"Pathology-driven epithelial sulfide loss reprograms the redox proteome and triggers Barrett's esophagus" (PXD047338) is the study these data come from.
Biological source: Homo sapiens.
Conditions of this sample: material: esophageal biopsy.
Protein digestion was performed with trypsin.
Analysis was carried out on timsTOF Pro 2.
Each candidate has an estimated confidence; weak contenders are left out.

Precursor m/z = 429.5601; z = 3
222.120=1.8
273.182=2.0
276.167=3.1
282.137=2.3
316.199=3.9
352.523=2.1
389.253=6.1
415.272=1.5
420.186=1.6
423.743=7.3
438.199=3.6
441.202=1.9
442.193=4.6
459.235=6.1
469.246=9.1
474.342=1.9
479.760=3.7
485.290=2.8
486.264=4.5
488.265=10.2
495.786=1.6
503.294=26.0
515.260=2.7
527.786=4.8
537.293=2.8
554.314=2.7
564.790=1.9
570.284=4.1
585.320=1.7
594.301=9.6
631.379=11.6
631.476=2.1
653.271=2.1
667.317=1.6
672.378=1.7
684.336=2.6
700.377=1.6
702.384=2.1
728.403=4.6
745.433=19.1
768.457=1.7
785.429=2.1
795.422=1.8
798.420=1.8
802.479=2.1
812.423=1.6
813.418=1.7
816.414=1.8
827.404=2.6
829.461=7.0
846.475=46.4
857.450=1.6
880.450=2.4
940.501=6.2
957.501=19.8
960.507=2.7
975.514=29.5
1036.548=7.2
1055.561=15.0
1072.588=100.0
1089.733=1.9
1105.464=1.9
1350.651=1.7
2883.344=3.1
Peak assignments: 276.167 = y2, 316.199 = y5^2, 389.253 = y3, 423.743 = y7^2, 441.202 = b4, 442.193 = int PETN, 479.760 = y8-NH3^2, 485.290 = y4-H2O, 486.264 = y4-NH3, 488.265 = y8^2, 503.294 = y4, 527.786 = y9-H2O^2, 594.301 = y10^2, 631.379 = y5, 684.336 = int PETNKN, 728.403 = y6-NH3, 745.433 = y6, 829.461 = y7-NH3, 846.475 = y7, 957.501 = y8-H2O, 975.514 = y8, 1055.561 = y9-NH3, 1072.588 = y9
Interpretation: VDPETNKNITR
Reliability: 99%
Next best: none
Protein's organism: Homo sapiens
Observed mass: 1285.658 Da